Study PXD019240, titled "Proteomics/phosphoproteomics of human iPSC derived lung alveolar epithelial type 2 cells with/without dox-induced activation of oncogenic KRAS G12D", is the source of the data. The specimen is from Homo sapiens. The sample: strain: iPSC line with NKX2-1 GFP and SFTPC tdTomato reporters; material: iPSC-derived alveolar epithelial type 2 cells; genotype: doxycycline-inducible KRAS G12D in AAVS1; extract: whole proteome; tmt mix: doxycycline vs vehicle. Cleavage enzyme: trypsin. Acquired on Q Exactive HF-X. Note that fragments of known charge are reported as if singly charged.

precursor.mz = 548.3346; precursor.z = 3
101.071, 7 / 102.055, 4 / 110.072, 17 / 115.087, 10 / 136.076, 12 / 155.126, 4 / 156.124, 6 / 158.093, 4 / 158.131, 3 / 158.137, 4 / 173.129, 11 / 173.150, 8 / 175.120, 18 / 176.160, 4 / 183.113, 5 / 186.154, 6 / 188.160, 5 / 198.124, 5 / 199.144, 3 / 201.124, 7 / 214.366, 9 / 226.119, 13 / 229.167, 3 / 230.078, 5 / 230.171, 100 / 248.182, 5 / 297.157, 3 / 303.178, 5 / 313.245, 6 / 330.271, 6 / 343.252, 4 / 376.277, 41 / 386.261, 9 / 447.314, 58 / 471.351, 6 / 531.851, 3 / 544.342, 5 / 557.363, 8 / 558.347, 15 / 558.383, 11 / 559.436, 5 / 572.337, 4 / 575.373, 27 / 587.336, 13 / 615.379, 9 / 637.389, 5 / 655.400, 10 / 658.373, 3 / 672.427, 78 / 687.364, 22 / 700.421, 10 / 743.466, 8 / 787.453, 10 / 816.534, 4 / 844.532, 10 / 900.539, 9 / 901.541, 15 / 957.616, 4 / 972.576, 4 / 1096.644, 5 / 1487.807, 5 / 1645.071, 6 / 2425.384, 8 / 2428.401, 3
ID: LSLK(+229.16)NDAPQAK(+229.16)
Conf.: 98%
Modified residues: a TMT 6/10/11-plex tag on K4 and a TMT 6/10/11-plex tag on K11; Chemical formula: C67[13C]8H129N17[15N]2O21; Theoretical neutral mass: 1641.9820 Da; Error: +0.0 ppm; Explained intensity: 58%; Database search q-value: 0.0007; From protein: Zinc finger CCHC domain-containing protein 9 (ZCCHC9, Q8N567); Protein positions: 47-57; Protein's organism: Homo sapiens; Measured neutral mass: 1641.982 Da
Peaks accounted for: 376.277 y1; 447.314 y2; 575.373 y3; 672.427 y4; 743.466 y5; 201.124 b2; 900.539 b6; 557.363 y3-H2O; 558.347 y3-NH3; 655.400 y4-NH3; 183.113 b2-H2O; 173.129 a2; 297.157 internal APQ; 558.383 internal SLK(+229.16); 587.336 internal K(+229.16)ND; 658.373 internal K(+229.16)NDA; 700.421 internal LK(+229.16)ND; 101.071 immonium Q; 230.171 whole tag